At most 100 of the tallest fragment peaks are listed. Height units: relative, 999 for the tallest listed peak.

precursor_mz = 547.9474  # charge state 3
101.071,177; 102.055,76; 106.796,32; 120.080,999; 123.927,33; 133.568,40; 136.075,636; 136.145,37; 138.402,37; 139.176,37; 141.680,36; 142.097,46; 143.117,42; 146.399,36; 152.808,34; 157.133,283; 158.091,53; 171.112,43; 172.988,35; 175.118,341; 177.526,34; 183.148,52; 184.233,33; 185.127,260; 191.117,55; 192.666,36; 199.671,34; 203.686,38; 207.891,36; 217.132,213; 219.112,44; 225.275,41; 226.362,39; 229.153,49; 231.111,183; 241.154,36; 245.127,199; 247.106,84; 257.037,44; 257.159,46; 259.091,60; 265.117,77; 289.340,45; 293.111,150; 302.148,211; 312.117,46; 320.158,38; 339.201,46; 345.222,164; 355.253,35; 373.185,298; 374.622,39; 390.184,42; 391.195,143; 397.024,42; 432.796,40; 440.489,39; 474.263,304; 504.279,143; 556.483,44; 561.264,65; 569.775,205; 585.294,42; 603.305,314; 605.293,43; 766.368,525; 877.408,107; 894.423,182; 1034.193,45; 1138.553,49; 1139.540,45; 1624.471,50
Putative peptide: IAFTAPFQYEEAVR
Match confidence: 0.99
Competing matches: -
Mods: none
Molecular formula: C77H112N18O22
Calculated mass: 1640.8199 Da
Matched intensity: 78%
Cleavages seen: 9 of 13
Protein match: Elongation of very long chain fatty acids protein (bma-elo-6, A0A0K0JCS9)
Location: 7-20
Neutral mass: 1640.820 Da
Annotation: 175.118: y1 | 345.222: y3 | 474.263: y4 | 603.305: y5 | 766.368: y6 | 894.423: y7 | 1138.553: y9 | 569.775: y9^2 | 605.293: y10^2 | 185.127: b2 | 504.279: b5 | 158.091: y1-NH3 | 257.159: y2-NH3 | 585.294: y5-H2O | 561.264: y9-NH3^2 | 157.133: a2 | 143.117: int AV-CO | 171.112: int AV | 191.117: int AF-CO | 217.132: int PF-CO | 219.112: int AF | 245.127: int PF | 259.091: int EE | 265.117: int YE-CO | 293.111: int YE | 302.148: int AFT-H2O | 320.158: int AFT | 373.185: int PFQ | 391.195: int AFTA | 101.071: imm(Q) | 102.055: imm(E) | 120.080: imm(F) | 136.075: imm(Y)

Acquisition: In terms of species, the sample is from Brugia malayi. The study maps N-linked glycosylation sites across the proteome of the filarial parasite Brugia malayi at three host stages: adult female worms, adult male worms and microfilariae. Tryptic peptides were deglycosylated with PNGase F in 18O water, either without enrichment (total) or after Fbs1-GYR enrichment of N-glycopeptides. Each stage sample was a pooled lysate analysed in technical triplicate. Sample details: material: whole worms; time: adult female; treatment: PNGase F deglycosylation in 18O water; extract: total tryptic peptides (no enrichment). Protein digestion was performed with trypsin. Fragment spectra were generated by HCD and measured on Q Exactive.